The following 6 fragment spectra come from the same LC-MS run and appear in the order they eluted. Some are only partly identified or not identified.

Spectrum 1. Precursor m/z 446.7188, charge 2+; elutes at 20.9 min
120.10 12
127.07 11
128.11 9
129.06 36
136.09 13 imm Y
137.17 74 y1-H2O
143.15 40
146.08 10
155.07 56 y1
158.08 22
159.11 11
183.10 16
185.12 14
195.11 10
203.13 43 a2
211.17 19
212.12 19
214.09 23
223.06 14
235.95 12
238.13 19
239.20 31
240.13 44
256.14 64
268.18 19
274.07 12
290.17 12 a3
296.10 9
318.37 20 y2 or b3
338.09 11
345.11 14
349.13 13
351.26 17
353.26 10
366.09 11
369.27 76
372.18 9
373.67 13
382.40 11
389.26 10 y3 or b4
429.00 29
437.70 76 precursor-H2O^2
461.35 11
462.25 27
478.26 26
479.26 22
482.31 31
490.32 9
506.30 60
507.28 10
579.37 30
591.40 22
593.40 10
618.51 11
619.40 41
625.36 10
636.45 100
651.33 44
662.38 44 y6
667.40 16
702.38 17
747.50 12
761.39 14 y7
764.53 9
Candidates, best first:
  MVSADAYK[+8.0142] (moderate, 80%)

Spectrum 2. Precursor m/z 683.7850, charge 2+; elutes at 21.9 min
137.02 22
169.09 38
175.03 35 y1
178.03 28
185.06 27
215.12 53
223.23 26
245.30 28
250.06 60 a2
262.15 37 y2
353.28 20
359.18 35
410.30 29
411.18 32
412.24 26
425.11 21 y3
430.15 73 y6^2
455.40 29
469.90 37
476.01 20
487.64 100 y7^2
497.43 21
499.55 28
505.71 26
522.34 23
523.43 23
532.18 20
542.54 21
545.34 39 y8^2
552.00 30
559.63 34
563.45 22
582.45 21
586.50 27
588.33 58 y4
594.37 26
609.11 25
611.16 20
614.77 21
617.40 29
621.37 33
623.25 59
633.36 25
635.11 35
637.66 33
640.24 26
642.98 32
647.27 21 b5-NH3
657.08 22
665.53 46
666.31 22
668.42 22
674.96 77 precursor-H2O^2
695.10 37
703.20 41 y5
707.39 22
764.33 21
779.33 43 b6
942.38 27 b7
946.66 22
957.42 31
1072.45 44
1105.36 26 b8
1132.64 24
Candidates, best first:
  [+57.0215]-GYDDRDYYSR (moderate, 75%)

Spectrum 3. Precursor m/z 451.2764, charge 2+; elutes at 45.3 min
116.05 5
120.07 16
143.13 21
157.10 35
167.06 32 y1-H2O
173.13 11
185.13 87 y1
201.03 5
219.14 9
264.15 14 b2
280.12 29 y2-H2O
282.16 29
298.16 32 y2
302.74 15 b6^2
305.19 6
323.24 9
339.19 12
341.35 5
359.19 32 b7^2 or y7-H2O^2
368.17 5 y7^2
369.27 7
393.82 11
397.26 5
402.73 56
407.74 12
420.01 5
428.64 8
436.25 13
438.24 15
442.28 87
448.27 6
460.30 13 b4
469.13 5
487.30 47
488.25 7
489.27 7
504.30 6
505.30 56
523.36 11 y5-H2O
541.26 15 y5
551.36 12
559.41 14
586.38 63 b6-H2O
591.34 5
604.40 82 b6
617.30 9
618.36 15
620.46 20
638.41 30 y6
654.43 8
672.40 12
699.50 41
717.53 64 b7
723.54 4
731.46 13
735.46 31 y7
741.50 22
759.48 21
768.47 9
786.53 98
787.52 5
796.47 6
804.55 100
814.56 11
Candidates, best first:
  R[+10.0083]PPVSGLR[+10.0083] (very strong, 99%)

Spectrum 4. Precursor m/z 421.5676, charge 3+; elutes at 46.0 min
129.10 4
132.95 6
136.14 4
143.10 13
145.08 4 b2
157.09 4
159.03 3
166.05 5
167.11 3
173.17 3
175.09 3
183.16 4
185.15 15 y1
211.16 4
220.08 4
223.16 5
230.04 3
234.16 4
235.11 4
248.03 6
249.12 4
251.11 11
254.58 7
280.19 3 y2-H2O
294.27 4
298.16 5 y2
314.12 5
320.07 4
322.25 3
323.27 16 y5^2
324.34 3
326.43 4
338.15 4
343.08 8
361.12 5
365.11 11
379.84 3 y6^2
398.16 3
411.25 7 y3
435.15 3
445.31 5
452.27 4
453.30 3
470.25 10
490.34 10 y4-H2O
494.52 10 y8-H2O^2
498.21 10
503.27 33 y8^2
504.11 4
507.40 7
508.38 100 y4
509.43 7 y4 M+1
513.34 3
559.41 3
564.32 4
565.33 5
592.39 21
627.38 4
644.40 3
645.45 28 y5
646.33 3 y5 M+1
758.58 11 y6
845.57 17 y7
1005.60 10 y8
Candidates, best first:
  SGIC[+57.0215]SLHPLLR[+10.0083] (very strong, 99%)

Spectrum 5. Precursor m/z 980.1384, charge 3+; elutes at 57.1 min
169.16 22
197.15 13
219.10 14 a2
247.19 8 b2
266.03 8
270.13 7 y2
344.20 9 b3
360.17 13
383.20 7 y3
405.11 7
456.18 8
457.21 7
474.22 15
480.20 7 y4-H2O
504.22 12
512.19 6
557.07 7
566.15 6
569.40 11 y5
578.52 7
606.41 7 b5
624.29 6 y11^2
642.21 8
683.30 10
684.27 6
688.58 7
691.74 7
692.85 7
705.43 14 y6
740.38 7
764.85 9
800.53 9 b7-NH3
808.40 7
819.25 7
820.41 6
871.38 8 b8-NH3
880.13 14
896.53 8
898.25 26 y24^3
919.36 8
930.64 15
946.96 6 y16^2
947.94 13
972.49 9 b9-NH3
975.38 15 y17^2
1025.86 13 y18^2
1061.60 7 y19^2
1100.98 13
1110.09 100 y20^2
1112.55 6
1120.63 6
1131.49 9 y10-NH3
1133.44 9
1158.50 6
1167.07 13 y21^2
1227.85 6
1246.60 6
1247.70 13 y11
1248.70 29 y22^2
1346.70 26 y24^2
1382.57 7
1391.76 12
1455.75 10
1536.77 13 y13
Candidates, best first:
  VFPVYNPATGEQVC[+57.0215]EVQEADK[+8.0142]ADIDK[+8.0142] (very strong, 99%)

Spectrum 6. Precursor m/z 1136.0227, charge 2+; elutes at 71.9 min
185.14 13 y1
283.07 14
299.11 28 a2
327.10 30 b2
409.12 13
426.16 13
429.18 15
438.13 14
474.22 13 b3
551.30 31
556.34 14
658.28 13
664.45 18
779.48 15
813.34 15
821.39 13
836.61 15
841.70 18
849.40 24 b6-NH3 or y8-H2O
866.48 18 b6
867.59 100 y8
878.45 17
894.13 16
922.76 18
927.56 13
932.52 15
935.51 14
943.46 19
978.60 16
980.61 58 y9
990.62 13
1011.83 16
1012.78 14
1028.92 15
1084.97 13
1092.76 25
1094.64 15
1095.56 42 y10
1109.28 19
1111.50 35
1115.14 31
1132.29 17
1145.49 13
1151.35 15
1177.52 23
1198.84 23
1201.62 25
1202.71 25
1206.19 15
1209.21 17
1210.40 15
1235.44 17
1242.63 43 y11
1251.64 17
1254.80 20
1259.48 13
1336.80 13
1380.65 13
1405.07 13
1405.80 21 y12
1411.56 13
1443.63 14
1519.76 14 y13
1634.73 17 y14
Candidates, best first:
  YYFYDNYFDLPGALLC[+57.0215]AR[+10.0083] (very strong, 99%)

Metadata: Sample source (organism): Homo sapiens. The study maps the human mitochondrial TOM complex interactome and identifies TRABD as a new interactor. In this dataset, HEK293 cells were treated with TRABD siRNA or non-targeting siRNA, SILAC labelled, and lysates were mixed to measure the effect of TRABD knockdown on the cellular proteome, in four biological replicates with a label switch. Recorded for this sample: strain: HEK293 Flp-In T-REx; material: whole cell lysate; medium: SILAC DMEM high glucose with 10% dialyzed FBS; time: 72 h after siRNA transfection; silac mix: TRABD siRNA versus non-targeting siRNA. The protein sample was treated with trypsin for digestion. Acquired on Orbitrap Ascend with HCD. The fragment scans are low resolution (about ±0.5 m/z).